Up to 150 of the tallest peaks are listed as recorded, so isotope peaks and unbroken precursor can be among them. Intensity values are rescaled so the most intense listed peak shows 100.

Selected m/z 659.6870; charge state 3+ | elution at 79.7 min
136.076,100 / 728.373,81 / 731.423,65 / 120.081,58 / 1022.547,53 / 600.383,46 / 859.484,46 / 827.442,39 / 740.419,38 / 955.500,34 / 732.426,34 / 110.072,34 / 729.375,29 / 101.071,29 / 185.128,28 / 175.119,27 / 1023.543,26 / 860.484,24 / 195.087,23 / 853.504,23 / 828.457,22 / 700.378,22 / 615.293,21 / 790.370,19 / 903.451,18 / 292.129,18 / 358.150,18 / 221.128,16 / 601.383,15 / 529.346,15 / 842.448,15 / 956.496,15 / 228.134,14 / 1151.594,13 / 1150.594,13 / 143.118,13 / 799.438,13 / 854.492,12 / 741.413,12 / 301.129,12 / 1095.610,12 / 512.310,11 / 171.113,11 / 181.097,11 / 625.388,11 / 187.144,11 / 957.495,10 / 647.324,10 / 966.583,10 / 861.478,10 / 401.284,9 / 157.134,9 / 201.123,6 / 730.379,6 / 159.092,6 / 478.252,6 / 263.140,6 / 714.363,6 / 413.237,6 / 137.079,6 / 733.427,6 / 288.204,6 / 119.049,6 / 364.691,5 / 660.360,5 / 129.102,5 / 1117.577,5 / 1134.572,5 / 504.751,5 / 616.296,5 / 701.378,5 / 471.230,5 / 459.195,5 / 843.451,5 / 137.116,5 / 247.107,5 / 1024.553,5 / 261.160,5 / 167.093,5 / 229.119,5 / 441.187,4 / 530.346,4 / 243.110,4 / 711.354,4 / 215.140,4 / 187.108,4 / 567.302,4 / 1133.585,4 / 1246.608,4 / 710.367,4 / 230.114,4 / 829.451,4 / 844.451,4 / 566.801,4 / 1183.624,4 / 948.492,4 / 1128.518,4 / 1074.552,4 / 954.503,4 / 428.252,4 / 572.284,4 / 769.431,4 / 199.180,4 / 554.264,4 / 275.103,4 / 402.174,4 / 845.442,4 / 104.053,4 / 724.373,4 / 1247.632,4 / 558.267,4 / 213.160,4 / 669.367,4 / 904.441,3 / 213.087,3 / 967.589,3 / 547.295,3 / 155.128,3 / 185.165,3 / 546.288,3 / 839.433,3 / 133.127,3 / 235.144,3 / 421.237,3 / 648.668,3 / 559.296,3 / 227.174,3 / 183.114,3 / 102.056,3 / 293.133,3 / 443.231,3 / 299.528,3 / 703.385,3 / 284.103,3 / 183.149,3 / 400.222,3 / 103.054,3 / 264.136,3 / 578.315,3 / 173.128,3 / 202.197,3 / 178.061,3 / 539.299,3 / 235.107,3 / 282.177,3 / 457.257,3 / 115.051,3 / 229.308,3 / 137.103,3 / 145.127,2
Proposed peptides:
1. YHGLSGLVQYQMAQLLR (99%)
Modified residues: none | Chemical formula: C89H141N25O24S | Mass error: +4.5 ppm | Cleavages seen: 15 of 16 | Protein: 1-aminocyclopropane-1-carboxylate synthase-like protein 1 (ACCS, Q96QU6) | Position in protein: 352-368 | Taxon: Homo sapiens | Measured neutral mass: 1976.039 Da
Matched peaks: 101.071: Q immonium, 104.053: M immonium, 110.072: H immonium, 136.076: Y immonium, 137.079: Y immonium 13C, 143.118: internal GL-CO, 167.093: internal HG-CO, 171.113: internal GL, 173.128: internal LS-CO, 175.119: y1+, 183.114: internal LS-H2O, 185.165: internal LV-CO, 195.087: internal HG, 199.180: internal LL-CO, 201.123: internal LS, 213.160: internal LV, 227.174: internal LL, 228.134: internal VQ, 264.136: internal QY-CO, 288.204: y2+, 292.129: internal QY, 293.133: internal QY 13C, 301.129: b2+, 358.150: b3+, 364.691: b7++, 401.284: y3+, 471.230: b4+, 478.252: b9++, 529.346: y4+, 530.346: y4+ 13C, 558.267: b5+, 600.383: y5+, 601.383: y5+ 13C, 615.293: b6+, 616.296: b6+ 13C, 700.378: a7+, 701.378: a7+ 13C, 710.367: b7-H2O+, 728.373: b7+, 729.375: b7+ 13C, 730.379: b7+ 13C2, 731.423: y6+, 732.426: y6+ 13C, 733.427: y6+ 13C2, 827.442: b8+, 842.448: y7-NH3+, 843.451: y7-NH3+ 13C, 844.451: y7-NH3+ 13C2, 859.484: y7+, 860.484: y7+ 13C, 955.500: b9+, 956.496: b9+ 13C, 957.495: b9+ 13C2, 1022.547: y8+, 1023.543: y8+ 13C, 1024.553: y8+ 13C2, 1133.585: y9-NH3+, 1150.594: y9+, 1151.594: y9+ 13C

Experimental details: organism=Homo sapiens. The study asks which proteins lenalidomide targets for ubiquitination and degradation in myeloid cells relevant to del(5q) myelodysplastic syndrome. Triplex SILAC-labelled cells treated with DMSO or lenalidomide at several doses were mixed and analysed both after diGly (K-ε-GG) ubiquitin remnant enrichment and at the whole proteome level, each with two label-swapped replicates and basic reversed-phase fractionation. Recorded for this sample: extract: diGly (K-epsilon-GG) ubiquitin remnant enrichment; method: triplex SILAC (light/medium/heavy), basic reversed-phase fractionation, Q Exactive; silac mix: light DMSO, medium lenalidomide 1 uM, heavy lenalidomide 10 uM; fraction: 4. Proteolysis was carried out with trypsin. Frag. method: HCD.